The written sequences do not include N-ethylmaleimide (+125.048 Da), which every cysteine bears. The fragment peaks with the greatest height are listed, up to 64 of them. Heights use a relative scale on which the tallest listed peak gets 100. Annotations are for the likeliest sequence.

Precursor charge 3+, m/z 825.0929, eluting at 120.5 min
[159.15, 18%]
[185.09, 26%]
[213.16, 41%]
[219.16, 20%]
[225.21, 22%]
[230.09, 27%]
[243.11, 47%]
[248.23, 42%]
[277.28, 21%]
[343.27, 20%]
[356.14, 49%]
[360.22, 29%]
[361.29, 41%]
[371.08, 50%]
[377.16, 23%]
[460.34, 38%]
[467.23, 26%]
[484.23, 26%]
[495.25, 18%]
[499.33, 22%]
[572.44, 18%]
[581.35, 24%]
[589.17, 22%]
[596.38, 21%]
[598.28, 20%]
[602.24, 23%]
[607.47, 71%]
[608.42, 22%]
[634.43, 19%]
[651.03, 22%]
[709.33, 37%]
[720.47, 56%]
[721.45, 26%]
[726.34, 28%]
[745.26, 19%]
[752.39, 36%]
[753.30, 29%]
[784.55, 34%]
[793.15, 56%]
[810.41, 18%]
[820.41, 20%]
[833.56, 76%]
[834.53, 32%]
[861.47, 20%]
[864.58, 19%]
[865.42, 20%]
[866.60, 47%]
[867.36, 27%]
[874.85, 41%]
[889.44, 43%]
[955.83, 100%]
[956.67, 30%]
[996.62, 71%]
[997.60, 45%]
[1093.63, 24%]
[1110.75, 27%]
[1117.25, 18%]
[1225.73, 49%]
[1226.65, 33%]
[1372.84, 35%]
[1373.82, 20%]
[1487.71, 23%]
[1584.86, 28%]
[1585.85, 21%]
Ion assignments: 248.23: y2 +TK | 361.29: y3 +L | 460.34: y4 +V | 607.47: y5 +F | 720.47: y6 +I | 833.56: y7 +L | 996.62: y8 +Y | 1110.75: y9 +N | 1225.73: y10 +N(+0.98) | 1372.84: y11 +F | 1487.71: y12 +D | 1584.86: y13 +P | 793.15: y13++ | 874.85: y14++ +Y | 243.11: b2 +LE | 371.08: b3 +Q | 484.23: b4 +L | 598.28: b5 +N | 726.34: b6 +Q | 889.44: b7 +Y | 230.09: y2-H2O | 1093.63: y9-NH3 | 865.42: y14-H2O++ | 225.21: b2-H2O | 467.23: b4-NH3 | 581.35: b5-NH3 | 709.33: b6-NH3 | 861.47: a7 | 343.27: y3-H2O or a3 | 608.42: y5 13C | 721.45: y6 13C | 834.53: y7 13C | 997.60: y8 13C | 1226.65: y10 13C | 1373.82: y11 13C | 1585.85: y13 13C
Best hit: LEQLNQYPDFN(+0.98)NYLIFVLTK
Conf.: 0.85
Other possibilities: LEQLNQYPDFNN(+0.98)YLIFVLTK 0.10
Positional isomers that this scan does not fully resolve.
Chemical formula: C117H173N25O34
Error: -0.3 ppm
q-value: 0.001
Observed mass: 2472.257 Da
Order not shown by the fragments: L1-E2, T19-K20

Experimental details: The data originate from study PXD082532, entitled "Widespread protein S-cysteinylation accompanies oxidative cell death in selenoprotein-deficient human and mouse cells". The study covers Homo sapiens and Mus musculus. The protein sample was treated with trypsin for digestion. Measured on Orbitrap Fusion Lumos (HCD). Expect fragment mass errors of up to 0.5 m/z.